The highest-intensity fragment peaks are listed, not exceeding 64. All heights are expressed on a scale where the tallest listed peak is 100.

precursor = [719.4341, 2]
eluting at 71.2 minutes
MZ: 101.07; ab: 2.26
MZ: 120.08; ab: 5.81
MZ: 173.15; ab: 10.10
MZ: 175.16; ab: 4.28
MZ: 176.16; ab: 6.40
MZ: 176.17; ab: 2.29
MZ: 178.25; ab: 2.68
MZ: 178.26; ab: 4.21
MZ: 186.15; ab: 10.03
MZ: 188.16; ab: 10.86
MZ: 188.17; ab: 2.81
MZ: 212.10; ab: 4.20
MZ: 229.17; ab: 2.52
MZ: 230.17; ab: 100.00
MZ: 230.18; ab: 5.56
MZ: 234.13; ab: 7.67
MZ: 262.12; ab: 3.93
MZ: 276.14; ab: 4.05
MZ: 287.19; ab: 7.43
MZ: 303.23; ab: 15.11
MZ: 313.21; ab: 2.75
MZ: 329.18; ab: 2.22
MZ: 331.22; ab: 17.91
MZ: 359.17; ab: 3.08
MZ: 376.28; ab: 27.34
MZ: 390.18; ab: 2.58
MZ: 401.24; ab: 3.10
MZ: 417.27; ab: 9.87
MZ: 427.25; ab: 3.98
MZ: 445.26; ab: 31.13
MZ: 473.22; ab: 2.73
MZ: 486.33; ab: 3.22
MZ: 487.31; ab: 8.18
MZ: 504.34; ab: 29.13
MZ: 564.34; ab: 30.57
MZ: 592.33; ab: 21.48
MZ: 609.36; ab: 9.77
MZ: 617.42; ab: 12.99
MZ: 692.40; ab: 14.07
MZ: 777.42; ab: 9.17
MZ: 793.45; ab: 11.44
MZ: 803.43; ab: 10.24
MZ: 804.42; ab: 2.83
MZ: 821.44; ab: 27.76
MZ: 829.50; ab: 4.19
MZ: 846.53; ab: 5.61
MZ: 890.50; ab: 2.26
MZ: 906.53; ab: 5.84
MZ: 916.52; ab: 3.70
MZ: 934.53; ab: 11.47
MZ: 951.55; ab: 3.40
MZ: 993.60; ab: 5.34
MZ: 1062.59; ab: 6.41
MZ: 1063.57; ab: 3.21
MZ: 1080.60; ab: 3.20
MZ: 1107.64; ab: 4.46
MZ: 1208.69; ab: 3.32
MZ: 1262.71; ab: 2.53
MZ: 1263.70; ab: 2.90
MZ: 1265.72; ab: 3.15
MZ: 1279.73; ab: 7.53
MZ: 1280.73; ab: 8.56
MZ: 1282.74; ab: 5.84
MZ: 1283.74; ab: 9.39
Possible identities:
1. [+229.1629]-TNFQTIQK[+229.1629]	99%
Modified residues: a TMT 6/10/11-plex tag on the N-terminus and a TMT 6/10/11-plex tag on K8; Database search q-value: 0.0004; Neutral mass: 1436.854 Da; Termini: one end was not made by the enzyme; Stretches of unproven order: Q4-T5
Annotation:
| m/z | ion |
|---|---|
| 101.07 | imm(Q) |
| 120.08 | imm(F) |
| 230.17 | intact tag |
| 234.13 | int(NF-CO) |
| 262.12 | int(NF) |
| 276.14 | int(FQ) |
| 303.23 | a1 |
| 331.22 | b1 |
| 376.28 | y1 |
| 390.18 | int(NFQ) |
| 417.27 | a2 |
| 427.25 | b2-H2O |
| 445.26 | b2 |
| 486.33 | y2-H2O |
| 487.31 | y2-NH3 |
| 504.34 | y2 |
| 564.34 | a3 |
| 592.33 | b3 |
| 617.42 | y3 |
| 793.45 | a5 |
| 803.43 | b5-H2O |
| 804.42 | b5-NH3 |
| 821.44 | b5 |
| 829.50 | y5-NH3 |
| 846.53 | y5 |
| 906.53 | a6 |
| 916.52 | b6-H2O |
| 934.53 | b6 |
| 993.60 | y6 |
| 1062.59 | b7 |
| 1107.64 | y7 |

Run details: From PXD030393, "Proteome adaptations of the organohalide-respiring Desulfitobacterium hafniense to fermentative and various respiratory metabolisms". Derived from Desulfitobacterium hafniense DCB-2. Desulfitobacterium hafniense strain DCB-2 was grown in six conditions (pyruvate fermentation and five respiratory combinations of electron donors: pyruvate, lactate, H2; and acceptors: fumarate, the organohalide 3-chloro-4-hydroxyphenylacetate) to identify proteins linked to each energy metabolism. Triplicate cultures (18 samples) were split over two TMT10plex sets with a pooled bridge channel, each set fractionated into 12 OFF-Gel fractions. Sample details: strain: DCB-2; material: cells; extract: OFF-Gel peptide fraction; fraction: 12. Proteins were subjected to digestion with trypsin. These are HCD spectra acquired on Orbitrap Fusion Lumos.